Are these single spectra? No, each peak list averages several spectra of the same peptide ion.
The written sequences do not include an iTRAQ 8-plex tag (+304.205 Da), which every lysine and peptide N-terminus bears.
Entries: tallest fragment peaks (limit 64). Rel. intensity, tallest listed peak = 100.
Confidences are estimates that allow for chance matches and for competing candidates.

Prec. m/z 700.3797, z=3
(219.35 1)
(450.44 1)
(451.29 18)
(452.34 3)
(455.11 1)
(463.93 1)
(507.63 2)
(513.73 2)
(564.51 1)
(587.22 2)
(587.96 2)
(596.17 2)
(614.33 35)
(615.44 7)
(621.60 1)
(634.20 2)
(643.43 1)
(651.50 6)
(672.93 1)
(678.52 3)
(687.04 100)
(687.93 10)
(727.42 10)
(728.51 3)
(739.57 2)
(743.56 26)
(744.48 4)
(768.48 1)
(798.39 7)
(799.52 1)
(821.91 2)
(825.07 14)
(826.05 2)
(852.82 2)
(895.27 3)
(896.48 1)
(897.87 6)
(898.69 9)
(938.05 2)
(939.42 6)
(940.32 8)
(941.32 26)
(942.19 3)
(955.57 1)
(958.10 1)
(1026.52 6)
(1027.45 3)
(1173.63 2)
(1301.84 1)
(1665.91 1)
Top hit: AMWDFAFQALYK
How sure: very strong
Modified residues: only the fixed ones | Calculated monoisotopic mass: 2098.1171 Da | Share of listed intensity explained: 68% | Order not fixed by the main ion series: A1-A6
Fragment matches:
| m/z | ion |
|---|---|
| 451.29 | y1 |
| 452.34 | y1 isotope |
| 587.22 | b7^2+ |
| 614.33 | y2 |
| 615.44 | y2 isotope |
| 651.50 | b8^2+ |
| 687.04 | b9^2+ |
| 727.42 | y3 |
| 728.51 | y3 isotope |
| 743.56 | b10^2+ |
| 798.39 | y4 |
| 799.52 | y4 isotope |
| 825.07 | b11^2+ |
| 1026.52 | b6 |
| 1027.45 | b6 isotope |
| 1173.63 | b7 |

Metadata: The sample derives from Arabidopsis thaliana. Spectra were acquired by CID fragmentation. Low-resolution MS/MS; allow 0.5 m/z on fragment masses.